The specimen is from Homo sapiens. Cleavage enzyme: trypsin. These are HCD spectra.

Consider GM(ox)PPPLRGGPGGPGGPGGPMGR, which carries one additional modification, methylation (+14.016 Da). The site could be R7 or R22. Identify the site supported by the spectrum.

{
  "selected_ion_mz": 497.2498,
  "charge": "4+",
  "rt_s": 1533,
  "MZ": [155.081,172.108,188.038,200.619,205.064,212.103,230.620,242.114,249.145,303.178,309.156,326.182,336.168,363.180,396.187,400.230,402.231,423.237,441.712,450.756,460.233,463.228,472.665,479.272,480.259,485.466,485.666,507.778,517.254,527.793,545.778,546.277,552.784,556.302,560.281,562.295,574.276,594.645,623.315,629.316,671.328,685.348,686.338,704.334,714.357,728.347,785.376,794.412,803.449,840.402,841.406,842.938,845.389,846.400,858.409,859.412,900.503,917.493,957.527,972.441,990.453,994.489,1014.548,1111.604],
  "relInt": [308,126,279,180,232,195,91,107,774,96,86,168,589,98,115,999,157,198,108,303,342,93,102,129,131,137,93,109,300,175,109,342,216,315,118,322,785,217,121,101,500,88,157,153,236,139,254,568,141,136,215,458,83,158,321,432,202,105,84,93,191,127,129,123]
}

The position is R7, as in GM(ox)PPPLR(me)GGPGGPGGPGGPMGR. Judged by y7^2+ at 336.168, y4 at 460.233 and y7 at 671.328, the fit is to R7 and not to R22.

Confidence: very strong, 99%
What each peak is: 205.064 is b2 | 212.103 is internal GGP | 230.620 is y4^2+ | 309.156 is internal PGGP | 336.168 is y7^2+ | 363.180 is y3 | 441.712 is y10^2+ | 460.233 is y4 | 517.254 is y5 | 552.784 is b12^2+ | 562.295 is y19^3+ | 574.276 is y6 | 594.645 is y20^3+ | 671.328 is y7 | 728.347 is y8 | 785.376 is y9 | 794.412 is y18^2+ | 842.938 is y19^2+